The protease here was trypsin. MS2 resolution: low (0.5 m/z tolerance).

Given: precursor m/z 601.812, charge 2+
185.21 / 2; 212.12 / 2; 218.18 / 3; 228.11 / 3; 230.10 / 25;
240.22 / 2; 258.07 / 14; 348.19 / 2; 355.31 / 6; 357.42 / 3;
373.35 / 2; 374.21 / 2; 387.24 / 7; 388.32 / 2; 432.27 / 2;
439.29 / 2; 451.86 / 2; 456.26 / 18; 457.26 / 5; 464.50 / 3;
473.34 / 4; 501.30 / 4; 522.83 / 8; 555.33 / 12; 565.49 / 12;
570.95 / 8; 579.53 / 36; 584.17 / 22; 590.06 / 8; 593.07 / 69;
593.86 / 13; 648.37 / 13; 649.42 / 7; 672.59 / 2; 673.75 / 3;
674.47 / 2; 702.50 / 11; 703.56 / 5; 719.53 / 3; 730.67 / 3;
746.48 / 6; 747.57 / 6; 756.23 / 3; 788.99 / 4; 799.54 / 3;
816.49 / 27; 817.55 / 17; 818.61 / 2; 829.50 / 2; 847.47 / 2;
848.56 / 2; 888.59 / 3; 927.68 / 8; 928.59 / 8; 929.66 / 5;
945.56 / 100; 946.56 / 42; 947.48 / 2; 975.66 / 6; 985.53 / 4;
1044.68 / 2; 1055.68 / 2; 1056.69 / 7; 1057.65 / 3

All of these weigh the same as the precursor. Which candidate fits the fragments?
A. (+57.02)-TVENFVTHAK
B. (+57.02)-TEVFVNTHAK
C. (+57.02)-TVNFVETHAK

(+57.02)-TVENFVTHAK, listed as A. Compare the matched b and y ions: 18 for A, 11 for B and 12 for C.

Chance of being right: 85%
Matched peaks:
m/z 218.18: y2
m/z 355.31: y3
m/z 456.26: y4
m/z 555.33: y5
m/z 702.50: y6
m/z 816.49: y7
m/z 945.56: y8
m/z 1044.68: y9
m/z 522.83: y9++
m/z 258.07: b2
m/z 387.24: b3
m/z 501.30: b4
m/z 648.37: b5
m/z 848.56: b7
m/z 985.53: b8
m/z 1056.69: b9
m/z 439.29: y4-NH3
m/z 799.54: y7-NH3
m/z 928.59: y8-NH3
m/z 240.22: b2-H2O
m/z 230.10: a2
m/z 593.07: parent-H2O++
m/z 388.32: b3 iso1
m/z 457.26: y4 iso1
m/z 649.42: b5 iso1
m/z 703.56: y6 iso1
m/z 817.55: y7 iso1
m/z 929.66: y8-NH3 iso1
m/z 946.56: y8 iso1
m/z 1057.65: b9 iso1